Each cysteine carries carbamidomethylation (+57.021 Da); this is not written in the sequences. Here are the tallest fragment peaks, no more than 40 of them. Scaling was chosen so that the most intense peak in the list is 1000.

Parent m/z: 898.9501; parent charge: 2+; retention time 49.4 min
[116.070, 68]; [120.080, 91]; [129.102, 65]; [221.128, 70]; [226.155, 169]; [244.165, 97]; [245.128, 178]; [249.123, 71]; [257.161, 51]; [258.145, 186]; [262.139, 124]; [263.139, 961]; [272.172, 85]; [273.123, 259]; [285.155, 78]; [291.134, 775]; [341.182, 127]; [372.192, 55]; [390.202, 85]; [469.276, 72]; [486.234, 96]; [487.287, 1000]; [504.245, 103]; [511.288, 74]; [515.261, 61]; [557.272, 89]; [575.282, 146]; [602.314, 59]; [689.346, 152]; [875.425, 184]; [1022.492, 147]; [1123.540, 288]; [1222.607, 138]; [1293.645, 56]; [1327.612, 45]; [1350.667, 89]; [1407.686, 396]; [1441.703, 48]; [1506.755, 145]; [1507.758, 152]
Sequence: (ac)-TFVGGAVTFWSDPKDK, low
Neutral mass: 1795.886 Da
Assigned peaks:
m/z 116.070: a1
m/z 120.080: Imm-F
m/z 129.102: y1-H2O
m/z 221.128: int(TF-CO)
m/z 226.155: int(PK)
m/z 249.123: int(TF)
m/z 262.139: y2
m/z 263.139: a2
m/z 273.123: b2-H2O
m/z 285.155: int(VGGA)
m/z 291.134: b2
m/z 341.182: int(DPK)
m/z 372.192: b3-H2O
m/z 390.202: b3
m/z 469.276: y4-H2O
m/z 486.234: b5-H2O
m/z 487.287: y4
m/z 504.245: b5
m/z 557.272: b6-H2O
m/z 575.282: b6
m/z 602.314: y5
m/z 689.346: y6
m/z 875.425: y7
m/z 1022.492: y8
m/z 1123.540: y9
m/z 1222.607: y10
m/z 1293.645: y11
m/z 1350.667: y12
m/z 1407.686: y13
m/z 1506.755: y14
m/z 1507.758: y14 isotope

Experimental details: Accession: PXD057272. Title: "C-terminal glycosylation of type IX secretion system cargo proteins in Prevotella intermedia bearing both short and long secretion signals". The sample material stems from Prevotella intermedia ATCC 25611 = DSM 20706. The study characterises C-terminal glycosylation and signal cleavage of type IX secretion system cargo proteins in Prevotella intermedia, which carry short or long C-terminal signal domains. Membrane and outer membrane vesicle fractions were partially deglycosylated, separated by SDS-PAGE into gel segments and analysed by LC-MS/MS; culture fluid proteins below 10 kDa were analysed to locate cleavage sites. Sample details: strain: ATCC 25611; medium: brain-heart infusion and tryptic soy broth with hemin, vitamin K and cysteine; time: 24 h growth. Peptides were generated by digestion with trypsin. The measurements were made on Orbitrap Fusion Lumos.